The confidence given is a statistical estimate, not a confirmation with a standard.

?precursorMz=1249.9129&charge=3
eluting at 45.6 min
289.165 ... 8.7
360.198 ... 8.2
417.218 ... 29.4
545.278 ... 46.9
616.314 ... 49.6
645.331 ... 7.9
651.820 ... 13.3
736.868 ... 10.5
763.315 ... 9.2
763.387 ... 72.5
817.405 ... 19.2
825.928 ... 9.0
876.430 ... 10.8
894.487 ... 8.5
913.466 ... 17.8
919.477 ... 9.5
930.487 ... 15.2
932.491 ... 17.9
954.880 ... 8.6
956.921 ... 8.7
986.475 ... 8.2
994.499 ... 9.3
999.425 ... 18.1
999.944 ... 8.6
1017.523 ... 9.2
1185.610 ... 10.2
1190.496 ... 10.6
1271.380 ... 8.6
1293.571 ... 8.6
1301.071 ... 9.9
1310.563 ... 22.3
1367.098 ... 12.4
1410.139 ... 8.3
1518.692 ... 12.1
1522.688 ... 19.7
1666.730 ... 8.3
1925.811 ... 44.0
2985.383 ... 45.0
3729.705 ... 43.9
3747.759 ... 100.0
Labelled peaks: 289.17 -> y2 | 360.20 -> y3 | 417.22 -> y4 | 545.28 -> y5 | 616.31 -> y6 | 763.39 -> y7 | 919.48 -> y9 | 1925.81 -> y19 | 645.33 -> b7 | 817.41 -> b9 | 930.49 -> b10 | 1017.52 -> b11 | 913.47 -> b10-NH3
Proposed peptide: TGALTNSATISLLEDYTASDSDSDGDLDGVFAQGANR
Certainty: 0.90
Close rivals: none
Molecular formula: C155H243N43O65
Monoisotopic mass: 3746.7031 Da
Error: +3.7 ppm
Share of listed intensity explained: 42%
Cleavages seen: 12 of 36
Source protein: Autotransporter protein (CCNA_00290, A0A0H3C5K7)
Taxon: Caulobacter vibrioides
Precursor neutral mass: 3746.717 Da
Order taken from the database: T1-S7, A8-T9, L12-A18, S19-D28, G29-V30, N36-R37

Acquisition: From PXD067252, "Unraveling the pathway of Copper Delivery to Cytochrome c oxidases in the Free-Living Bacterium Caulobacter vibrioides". The origin of the sample is Caulobacter vibrioides NA1000. Sample conditions: strain: NA1000; material: whole cells. Digest: trypsin. Run on timsTOF Pro.